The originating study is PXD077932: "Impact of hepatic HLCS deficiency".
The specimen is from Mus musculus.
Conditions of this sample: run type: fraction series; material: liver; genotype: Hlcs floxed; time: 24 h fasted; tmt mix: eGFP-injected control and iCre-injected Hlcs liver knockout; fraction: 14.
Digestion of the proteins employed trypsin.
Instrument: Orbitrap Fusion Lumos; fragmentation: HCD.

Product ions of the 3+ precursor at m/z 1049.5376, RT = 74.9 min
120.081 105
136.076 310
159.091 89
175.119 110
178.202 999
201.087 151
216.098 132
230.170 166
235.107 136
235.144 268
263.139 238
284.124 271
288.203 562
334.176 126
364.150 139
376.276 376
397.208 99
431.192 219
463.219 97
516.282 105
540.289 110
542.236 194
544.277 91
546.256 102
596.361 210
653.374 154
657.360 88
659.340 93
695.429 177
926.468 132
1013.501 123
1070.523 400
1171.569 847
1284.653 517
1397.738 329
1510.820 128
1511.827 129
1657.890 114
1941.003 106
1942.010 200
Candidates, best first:
1) VYAELTVSQQSPGEFLLITGSGSELHDLR - very strong
Chemical formula: C139H220N36O47 | Monoisotopic mass: 3145.5932 Da | Mass error: -0.7 ppm | Intensity explained: 72% | Taxon: Mus musculus | Measured neutral mass: 3145.591 Da
Annotated peaks: Imm-F 120.081; Imm-Y 136.076; y1 175.119; internal AE 201.087; internal SQ 216.098; internal YA 235.107; a2 235.144; b2 263.139; internal PGE 284.124; y2 288.203; b3 334.176; internal YAE 364.150; internal PGEF 431.192; b4 463.219; y4 540.289; internal PGEFL 544.277; y5 653.374; internal PGEFLL 657.360; b6-H2O 659.340; y8 926.468; y9 1013.501; y10 1070.523; y11 1171.569; y12 1284.653; y13 1397.738; y14 1510.820; y14 isotope 1511.827; y15 1657.890; y18 1941.003; y18 isotope 1942.010